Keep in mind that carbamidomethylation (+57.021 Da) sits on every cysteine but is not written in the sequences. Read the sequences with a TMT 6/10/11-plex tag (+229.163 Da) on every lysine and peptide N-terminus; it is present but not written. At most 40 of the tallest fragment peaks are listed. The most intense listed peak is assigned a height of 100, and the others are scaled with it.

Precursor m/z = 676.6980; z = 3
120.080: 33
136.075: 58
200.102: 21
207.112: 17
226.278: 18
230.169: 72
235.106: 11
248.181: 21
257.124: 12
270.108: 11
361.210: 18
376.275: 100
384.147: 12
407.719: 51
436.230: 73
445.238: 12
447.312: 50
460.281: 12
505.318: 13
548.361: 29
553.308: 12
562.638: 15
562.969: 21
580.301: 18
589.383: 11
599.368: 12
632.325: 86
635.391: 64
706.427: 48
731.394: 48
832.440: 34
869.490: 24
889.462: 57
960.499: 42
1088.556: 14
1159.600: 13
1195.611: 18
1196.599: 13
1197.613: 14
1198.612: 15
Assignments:
y_1	376.275
y_2	447.312
y_3	548.361
y_4	635.391
y_5	706.427
y_6	869.490
b_1	361.210
b_2	460.281
b_4	632.325
b_5	731.394
b_6	832.440
b_7	889.462
b_8	960.499
b_9	1088.556
b_10	1159.600
AQ internal	200.102
AY-CO internal	207.112
AY internal	235.106
GAQ internal	257.124
Imm-Y	136.075
tag ion	230.169
Best match: MVGDVTGAQAYASTAK, very strong
Modifications: only the fixed ones
Elemental formula: C82[13C]8H148N20[15N]2O28S
Monoisotopic mass: 2027.0763 Da
Error: -2.0 ppm
Matched intensity: 68%
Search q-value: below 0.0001
Measured neutral mass: 2027.072 Da
Order not fixed by the main ion series: G3-D4

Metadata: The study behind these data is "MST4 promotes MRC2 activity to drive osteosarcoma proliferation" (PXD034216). The biological source of the sample is Homo sapiens. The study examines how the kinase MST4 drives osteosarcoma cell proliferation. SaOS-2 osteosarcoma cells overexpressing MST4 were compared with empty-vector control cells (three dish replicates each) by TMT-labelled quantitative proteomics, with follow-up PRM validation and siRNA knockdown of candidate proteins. Conditions of this sample: strain: SaOS-2; material: osteosarcoma cells; tmt mix: MST4 overexpression and empty vector control, three replicates each. Proteins were cut into peptides with trypsin. Recorded with HCD fragmentation (instrument: Orbitrap Fusion).